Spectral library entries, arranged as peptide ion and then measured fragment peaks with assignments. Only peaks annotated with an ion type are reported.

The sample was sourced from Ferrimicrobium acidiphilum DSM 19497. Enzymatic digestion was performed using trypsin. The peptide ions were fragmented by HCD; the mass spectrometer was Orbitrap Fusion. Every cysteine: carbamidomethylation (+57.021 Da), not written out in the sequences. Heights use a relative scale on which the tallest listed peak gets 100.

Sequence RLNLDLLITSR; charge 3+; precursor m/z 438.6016
	363.199 (45%) y3+
	384.238 (12%) b3+
	476.284 (73%) y4+
	497.320 (11%) b4+
	589.371 (30%) y5+
	612.350 (100%) b5+
	702.457 (9%) y6+
	725.434 (76%) b6+
	838.517 (28%) b7+
Conf.: 0.99

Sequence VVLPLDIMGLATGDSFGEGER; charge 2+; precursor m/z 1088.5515
	171.149 (10%) a2+
	199.144 (29%) b2+
	211.144 (6%) int LP
	312.228 (6%) b3+
	326.171 (30%) int PLD
	361.183 (11%) y3+
	439.256 (26%) int LPLD
	547.248 (10%) y5+
	570.297 (14%) int PLDIM
	637.394 (15%) b6+
	750.477 (16%) b7+
	781.352 (22%) y7+
	881.517 (10%) b8+
	896.378 (9%) y8+
	923.933 (11%) y18-H2O++
	932.943 (80%) y18++
	938.532 (9%) b9+
	953.398 (42%) y9+
	980.481 (6%) y19-H2O++
	989.486 (38%) y19++
	1051.624 (6%) b10+
	1054.447 (59%) y10+
	1125.485 (80%) y11+
	1238.569 (23%) y12+
	1295.588 (100%) y13+
	1426.626 (74%) y14+
	1539.709 (20%) y15+
	1654.738 (23%) y16+
	1864.879 (42%) y18+
	1977.959 (6%) y19+
Conf.: 0.99

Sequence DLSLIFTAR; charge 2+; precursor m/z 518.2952
	175.119 (7%) y1+
	201.123 (78%) a2+
	229.118 (25%) b2+
	298.140 (28%) b3-H2O+
	304.179 (3%) y5++
	314.210 (3%) int LSL
	316.150 (19%) b3+
	347.203 (10%) y3+
	411.224 (16%) b4-H2O+
	429.235 (3%) b4+
	494.272 (53%) y4+
	607.358 (68%) y5+
	720.442 (34%) y6+
	807.473 (100%) y7+
Conf.: 0.99

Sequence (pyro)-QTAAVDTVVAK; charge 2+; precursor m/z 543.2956
	129.102 (5%) y1-H2O+
	147.113 (10%) y1+
	201.125 (7%) y2-NH3+
	218.150 (15%) y2+
	266.114 (18%) b3-H2O+
	284.125 (21%) b3+
	317.219 (15%) y3+
	327.167 (22%) a4+
	355.162 (50%) b4+
	415.221 (8%) int VDTV
	454.231 (8%) b5+
	517.336 (18%) y5+
	632.364 (100%) y6+
	731.431 (52%) y7+
	802.470 (13%) y8+
Conf.: 0.99